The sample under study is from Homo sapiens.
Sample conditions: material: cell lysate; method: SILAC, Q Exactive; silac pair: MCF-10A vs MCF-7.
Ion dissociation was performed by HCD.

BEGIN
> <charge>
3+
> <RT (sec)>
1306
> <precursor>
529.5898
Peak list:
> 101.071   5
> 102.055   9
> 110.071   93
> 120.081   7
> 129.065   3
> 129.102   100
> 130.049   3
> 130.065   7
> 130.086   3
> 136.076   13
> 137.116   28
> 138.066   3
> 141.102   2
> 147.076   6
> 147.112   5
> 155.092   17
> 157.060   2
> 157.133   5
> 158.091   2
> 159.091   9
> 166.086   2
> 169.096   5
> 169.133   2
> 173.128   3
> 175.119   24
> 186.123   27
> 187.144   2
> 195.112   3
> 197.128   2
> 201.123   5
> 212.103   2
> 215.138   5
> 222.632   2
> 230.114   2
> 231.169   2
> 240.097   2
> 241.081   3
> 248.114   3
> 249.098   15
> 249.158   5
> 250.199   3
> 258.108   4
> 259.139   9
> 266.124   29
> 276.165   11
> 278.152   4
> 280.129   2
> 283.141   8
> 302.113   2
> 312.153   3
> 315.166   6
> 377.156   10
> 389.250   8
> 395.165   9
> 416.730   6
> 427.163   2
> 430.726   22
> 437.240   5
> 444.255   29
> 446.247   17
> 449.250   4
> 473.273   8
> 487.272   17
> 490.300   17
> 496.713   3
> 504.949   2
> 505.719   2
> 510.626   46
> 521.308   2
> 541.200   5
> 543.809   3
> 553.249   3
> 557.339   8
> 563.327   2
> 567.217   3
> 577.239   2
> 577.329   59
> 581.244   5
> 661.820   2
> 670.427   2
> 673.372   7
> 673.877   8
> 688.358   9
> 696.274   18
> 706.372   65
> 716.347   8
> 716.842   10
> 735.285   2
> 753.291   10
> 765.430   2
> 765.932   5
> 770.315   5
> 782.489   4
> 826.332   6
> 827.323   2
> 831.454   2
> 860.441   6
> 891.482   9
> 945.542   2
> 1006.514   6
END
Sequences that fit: {"HQEWDGKESTITR": 0.99}
PTMs: none
Chemical formula: C67H103N21O24
Precursor error: -0.6 ppm
Matched intensity: 54%
Peak labels: 101.07 immonium Q, 102.06 immonium E, 110.07 immonium H, 158.09 y1-NH3, 159.09 immonium W, 175.12 y1, 186.12 y3-H2O 2+, 187.14 internal-TI-CO, 197.13 internal-TI-H2O, 215.14 internal-TI, 230.11 internal-QE-CO, 240.10 internal-QE-H2O, 248.11 b2-H2O, 249.10 b2-NH3, 258.11 internal-QE, 259.14 y2-NH3, 266.12 b2, 276.17 y2, 302.11 internal-WD, 315.17 internal-GKE, 377.16 b6 2+, 389.25 y3, 395.17 b3, 437.24 y8-H2O 2+, 446.25 y8 2+, 473.27 y4-NH3, 490.30 y4, 496.71 b8-H2O 2+, 505.72 b8 2+, 553.25 a4, 577.33 y5, 581.24 b4, 688.36 y6-H2O, 696.27 b5, 706.37 y6, 716.35 y12-H2O 2+, 716.84 y12-NH3 2+, 735.29 b6-H2O, 753.29 b6, 891.48 y8, 1006.51 y9